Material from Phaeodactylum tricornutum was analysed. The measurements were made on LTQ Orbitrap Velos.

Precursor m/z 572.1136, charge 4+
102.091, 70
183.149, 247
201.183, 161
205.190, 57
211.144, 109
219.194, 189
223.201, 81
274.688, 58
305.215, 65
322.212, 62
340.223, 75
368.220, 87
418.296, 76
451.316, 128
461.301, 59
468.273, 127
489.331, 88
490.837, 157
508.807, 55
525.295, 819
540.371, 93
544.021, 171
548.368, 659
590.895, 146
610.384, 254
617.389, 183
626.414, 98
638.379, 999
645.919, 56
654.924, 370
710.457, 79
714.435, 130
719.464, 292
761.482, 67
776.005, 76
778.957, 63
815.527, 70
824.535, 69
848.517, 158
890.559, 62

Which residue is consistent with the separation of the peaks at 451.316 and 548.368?
The spacing comes out at 97.052. That corresponds to proline (P), residue mass 97.053.

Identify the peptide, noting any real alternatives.
[iTRAQ8plex]-YGIP[Oxidation]LLGATVK[iTRAQ8plex]PK[iTRAQ8plex] - secure

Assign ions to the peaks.
ion	m/z
y2 2+	274.688
cleaved tag	305.215
internal IP[Oxidation]L	340.223
y1	451.316
b1	468.273
y3 2+	490.837
b2	525.295
y4 2+	540.371
y2	548.368
y5 2+	590.895
a3	610.384
y6 2+	626.414
b3	638.379
y7-H2O 2+	645.919
y7 2+	654.924
y10-H2O 2+	815.527
y10 2+	824.535

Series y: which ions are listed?
y1, y2, y3, y4, y5, y6, y7 and y10.